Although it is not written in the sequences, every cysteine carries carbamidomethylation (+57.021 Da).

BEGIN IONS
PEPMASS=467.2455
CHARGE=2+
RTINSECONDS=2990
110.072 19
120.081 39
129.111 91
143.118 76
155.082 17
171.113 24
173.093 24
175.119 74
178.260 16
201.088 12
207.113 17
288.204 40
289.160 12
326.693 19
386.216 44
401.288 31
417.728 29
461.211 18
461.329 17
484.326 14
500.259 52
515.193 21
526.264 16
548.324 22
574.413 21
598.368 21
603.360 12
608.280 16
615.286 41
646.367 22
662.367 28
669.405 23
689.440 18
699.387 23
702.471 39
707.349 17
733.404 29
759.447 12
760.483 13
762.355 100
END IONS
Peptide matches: {"EAANM[Oxidation]ILR": "confident"}
Chemical formula: C38H68N12O13S
Theoretical neutral mass: 932.4750 Da
Error: +1.6 ppm
Bond coverage: 6 of 7
Protein match: Hypothetical conserved protein (RHE_PE00394, Q2K135)
Organism: Rhizobium etli
Peak labels:
- y1, 175.119
- y2, 288.204
- y3, 401.288
- y4, 548.324
- y5, 662.367
- y6, 733.404
- b2, 201.088
- y4-CH4SO, 484.326
- y5-CH4SO, 598.368
- y6-CH4SO, 669.405
- b5-H2O, 515.193
- a2, 173.093

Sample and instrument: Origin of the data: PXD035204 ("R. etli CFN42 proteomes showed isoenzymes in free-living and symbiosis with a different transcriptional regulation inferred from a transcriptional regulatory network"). The sample was obtained from Rhizobium etli CFN 42. Recorded for this sample: strain: CFN42; material: free-living cells; setting: free-living culture; time: 6 h growth; medium: minimal medium with ammonium chloride and succinate. Digestion: trypsin. For these measurements the instrument was LTQ and fragmentation was done by HCD.